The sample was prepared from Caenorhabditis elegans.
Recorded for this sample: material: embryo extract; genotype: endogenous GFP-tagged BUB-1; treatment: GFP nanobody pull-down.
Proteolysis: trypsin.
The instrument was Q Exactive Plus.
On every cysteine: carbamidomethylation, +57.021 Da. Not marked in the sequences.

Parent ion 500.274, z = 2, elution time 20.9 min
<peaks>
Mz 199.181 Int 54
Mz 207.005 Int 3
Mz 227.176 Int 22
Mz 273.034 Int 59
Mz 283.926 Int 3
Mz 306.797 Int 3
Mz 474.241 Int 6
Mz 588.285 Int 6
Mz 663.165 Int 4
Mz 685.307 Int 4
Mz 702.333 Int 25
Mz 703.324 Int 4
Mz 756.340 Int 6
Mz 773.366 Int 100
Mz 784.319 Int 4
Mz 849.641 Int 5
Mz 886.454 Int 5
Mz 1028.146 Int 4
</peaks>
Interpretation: LLANNNNAR, probability 0.99
Explained intensity: 72%
Bond coverage: 5 of 8
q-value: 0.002
Organism: Caenorhabditis elegans
Neutral mass: 998.533 Da
Order taken from the database: N6-R9
Assignments: {"y4": 474.241, "y5": 588.285, "y6": 702.333, "y7": 773.366, "y8": 886.454, "b2": 227.176, "y6-NH3": 685.307, "y7-NH3": 756.340, "a2": 199.181}